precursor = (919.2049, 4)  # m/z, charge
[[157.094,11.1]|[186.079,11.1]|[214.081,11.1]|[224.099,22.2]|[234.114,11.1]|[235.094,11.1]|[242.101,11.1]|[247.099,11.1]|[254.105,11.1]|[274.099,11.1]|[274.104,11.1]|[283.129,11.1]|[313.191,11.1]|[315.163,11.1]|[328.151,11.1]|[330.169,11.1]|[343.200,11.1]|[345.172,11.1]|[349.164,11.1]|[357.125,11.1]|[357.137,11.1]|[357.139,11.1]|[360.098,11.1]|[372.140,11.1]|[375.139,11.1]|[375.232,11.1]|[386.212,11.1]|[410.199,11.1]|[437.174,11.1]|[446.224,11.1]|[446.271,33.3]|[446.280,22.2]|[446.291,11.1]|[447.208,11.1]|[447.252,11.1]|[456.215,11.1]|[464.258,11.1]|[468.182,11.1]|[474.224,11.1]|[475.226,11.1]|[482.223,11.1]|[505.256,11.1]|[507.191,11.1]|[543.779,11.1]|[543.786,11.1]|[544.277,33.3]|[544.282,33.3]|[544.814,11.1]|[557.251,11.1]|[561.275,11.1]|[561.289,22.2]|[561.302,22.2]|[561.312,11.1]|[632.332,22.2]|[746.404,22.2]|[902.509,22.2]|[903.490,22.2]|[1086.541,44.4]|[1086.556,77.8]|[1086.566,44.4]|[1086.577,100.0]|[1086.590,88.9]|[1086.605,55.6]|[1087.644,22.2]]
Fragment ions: y3 375.232 | y4 446.271 | y5 561.302 | y6 632.332 | y11 1086.556 | y11++ 543.779 | b3 274.104 | b5 474.224 | y5-NH3 544.277 | b4-H2O 357.139 | b5-H2O 456.215 | a5 446.224 | internal PHN 349.164 | internal HNIV 464.258 | internal PHNIV 561.312
ID: SGETVNFVNNAGFPHNIVFDEDAIPSGVNADAISR [low, 60%]
Measured neutral mass: 3672.790 Da

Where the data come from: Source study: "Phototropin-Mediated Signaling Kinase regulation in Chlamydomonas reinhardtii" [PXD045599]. The sample material stems from Chlamydomonas reinhardtii. Phosphoproteomics of Chlamydomonas reinhardtii wild type and phototropin mutant cells to find kinases in the phototropin signaling pathway. Cells were dark acclimated and then exposed to blue light. Protein digestion was performed with trypsin. Acquired on TripleTOF 5600.